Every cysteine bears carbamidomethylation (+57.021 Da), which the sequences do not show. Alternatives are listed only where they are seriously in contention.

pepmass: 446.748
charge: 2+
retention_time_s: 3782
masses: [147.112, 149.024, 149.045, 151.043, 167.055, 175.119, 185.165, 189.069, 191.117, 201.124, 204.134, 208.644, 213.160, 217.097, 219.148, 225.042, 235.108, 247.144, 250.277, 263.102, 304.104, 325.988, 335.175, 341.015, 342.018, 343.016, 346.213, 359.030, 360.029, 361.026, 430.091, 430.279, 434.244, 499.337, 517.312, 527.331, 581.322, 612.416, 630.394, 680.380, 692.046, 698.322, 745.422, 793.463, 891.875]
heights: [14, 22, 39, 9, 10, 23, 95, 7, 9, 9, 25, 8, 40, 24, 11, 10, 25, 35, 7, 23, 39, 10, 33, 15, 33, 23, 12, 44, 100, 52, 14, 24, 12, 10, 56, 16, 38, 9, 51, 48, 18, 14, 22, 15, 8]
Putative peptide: FDLSALAR [99%]
Mods: none; Formula: C40H65N11O12; Theoretical neutral mass: 891.4814 Da; Explained intensity: 19%; Backbone bonds with an ion: 5 of 7; Precursor neutral mass: 891.481 Da; Order taken from the database: A5-A7
Peak annotations:
* 175.119 = y1+
* 235.108 = a2+
* 263.102 = b2+
* 430.279 = y4+
* 517.312 = y5+
* 630.394 = y6+
* 745.422 = y7+
Further peaks fit a co-eluting peptide: VLVFVMGK/2 at m/z 446.77, with y1+ 147.112, y2+ 204.134, b2+ 213.160, y3+ 335.175, y4+ 434.244, y6+ 680.380, y7+ 793.463

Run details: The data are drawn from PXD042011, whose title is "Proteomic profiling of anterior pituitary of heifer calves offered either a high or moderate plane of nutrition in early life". Source organism: Bos taurus. Experimental condition: material: anterior pituitary; time: 21 weeks of age. Protease for the digest: trypsin. These are HCD spectra acquired on Q Exactive HF.